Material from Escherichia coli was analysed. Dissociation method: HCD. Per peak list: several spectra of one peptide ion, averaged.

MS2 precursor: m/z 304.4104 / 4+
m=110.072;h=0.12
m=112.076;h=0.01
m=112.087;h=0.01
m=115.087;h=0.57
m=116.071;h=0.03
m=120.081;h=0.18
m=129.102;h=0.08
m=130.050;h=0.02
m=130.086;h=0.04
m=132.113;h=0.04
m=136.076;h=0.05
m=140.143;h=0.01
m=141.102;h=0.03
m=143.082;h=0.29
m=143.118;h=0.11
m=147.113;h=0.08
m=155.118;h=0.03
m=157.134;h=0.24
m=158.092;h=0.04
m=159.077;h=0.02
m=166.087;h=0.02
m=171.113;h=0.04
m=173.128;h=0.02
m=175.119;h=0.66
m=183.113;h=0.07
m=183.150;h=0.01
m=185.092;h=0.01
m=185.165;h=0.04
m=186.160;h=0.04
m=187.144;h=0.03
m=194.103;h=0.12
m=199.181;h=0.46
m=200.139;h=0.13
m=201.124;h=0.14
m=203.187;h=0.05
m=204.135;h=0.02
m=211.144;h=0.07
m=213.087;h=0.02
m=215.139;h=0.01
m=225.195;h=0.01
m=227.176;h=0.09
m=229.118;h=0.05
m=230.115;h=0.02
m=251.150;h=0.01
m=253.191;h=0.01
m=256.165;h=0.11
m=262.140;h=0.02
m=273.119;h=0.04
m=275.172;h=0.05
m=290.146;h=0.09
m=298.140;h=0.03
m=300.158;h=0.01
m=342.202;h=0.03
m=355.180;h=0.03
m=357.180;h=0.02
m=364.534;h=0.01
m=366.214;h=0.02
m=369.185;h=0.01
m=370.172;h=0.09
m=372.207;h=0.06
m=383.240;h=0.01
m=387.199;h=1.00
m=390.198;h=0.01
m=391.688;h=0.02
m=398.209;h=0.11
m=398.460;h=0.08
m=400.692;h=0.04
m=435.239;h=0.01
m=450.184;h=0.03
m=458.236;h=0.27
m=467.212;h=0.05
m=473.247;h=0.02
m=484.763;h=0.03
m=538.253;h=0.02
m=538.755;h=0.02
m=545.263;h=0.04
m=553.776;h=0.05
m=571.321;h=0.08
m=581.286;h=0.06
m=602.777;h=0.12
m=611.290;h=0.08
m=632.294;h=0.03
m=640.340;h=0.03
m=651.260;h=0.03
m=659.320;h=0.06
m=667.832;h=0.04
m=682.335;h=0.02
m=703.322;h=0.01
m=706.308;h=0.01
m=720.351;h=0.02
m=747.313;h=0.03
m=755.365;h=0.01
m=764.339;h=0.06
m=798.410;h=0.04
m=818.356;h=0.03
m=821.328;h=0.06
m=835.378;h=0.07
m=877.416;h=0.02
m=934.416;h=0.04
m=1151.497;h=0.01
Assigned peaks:
m/z 112.087: imm. R-NH3
m/z 115.087: a2
m/z 143.082: b2
m/z 158.092: y1-NH3
m/z 175.119: y1
m/z 185.092: internal PD-CO
m/z 194.103: y3 2+
m/z 199.181: internal LI-CO
m/z 201.124: internal ID-CO
m/z 213.087: internal PD
m/z 227.176: internal LI
m/z 229.118: internal ID
m/z 256.165: b3
m/z 273.119: y2-NH3
m/z 290.146: y2
m/z 342.202: internal LID
m/z 369.185: y3-H2O
m/z 370.172: y3-NH3
m/z 387.199: y3
m/z 458.236: y4
m/z 571.321: y5
Interpretation: AALIDC(cam)LAPDR
Estimated confidence: confident
Also possible: none found
Modifications: carbamidomethylation on C6
Calculated mass: 1213.6125 Da
Protein match: Outer membrane protein A (ompA, P0A910)
Residues: 318-328
Protein's organism: Escherichia coli